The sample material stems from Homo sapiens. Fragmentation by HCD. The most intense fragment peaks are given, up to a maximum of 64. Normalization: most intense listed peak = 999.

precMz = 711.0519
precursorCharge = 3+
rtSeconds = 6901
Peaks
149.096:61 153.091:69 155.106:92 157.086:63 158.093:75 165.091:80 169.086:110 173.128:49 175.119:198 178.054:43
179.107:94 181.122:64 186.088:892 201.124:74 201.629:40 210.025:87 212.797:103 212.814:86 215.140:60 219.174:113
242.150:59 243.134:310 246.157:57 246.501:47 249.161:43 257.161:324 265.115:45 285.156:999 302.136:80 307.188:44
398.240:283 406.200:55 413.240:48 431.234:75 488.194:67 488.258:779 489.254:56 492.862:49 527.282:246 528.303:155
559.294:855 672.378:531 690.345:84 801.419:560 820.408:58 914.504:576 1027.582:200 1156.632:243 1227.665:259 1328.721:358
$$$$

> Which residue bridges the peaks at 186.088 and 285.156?
Peak-to-peak difference 99.068; matches valine (V), residue mass 99.068.

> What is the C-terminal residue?
R, arginine.

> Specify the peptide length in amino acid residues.
Peptide length = 20 residues.

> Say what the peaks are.
a2: 158.093
y1: 175.119
b2: 186.088
internal LT: 215.140
internal LAG: 242.150
internal LE: 243.134
y2: 246.157
a3: 257.161
b3: 285.156
internal TAE: 302.136
b4: 398.240
internal LEY: 406.200
internal AVLE: 413.240
y4: 431.234
y5: 488.258
b5: 527.282
y6: 559.294
y7: 672.378
b6: 690.345
y8: 801.419
y9: 914.504
y10: 1027.582
y11: 1156.632
y12: 1227.665
y13: 1328.721

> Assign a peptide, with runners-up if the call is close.
[Carbamyl]-AAVLEYLTAEILELAGNAAR (almost certain)

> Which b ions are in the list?
b2, b3, b4, b5 and b6.

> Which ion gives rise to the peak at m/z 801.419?
The ion at m/z 801.419 is y8, corresponding to the last 8 residues (ELAGNAAR), charge 1+.

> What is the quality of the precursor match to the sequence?
A theoretical m/z of 711.0513 puts the error at +0.8 ppm.

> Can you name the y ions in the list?
y1, y2, y4, y5, y6, y7, y8, y9, y10, y11, y12 and y13.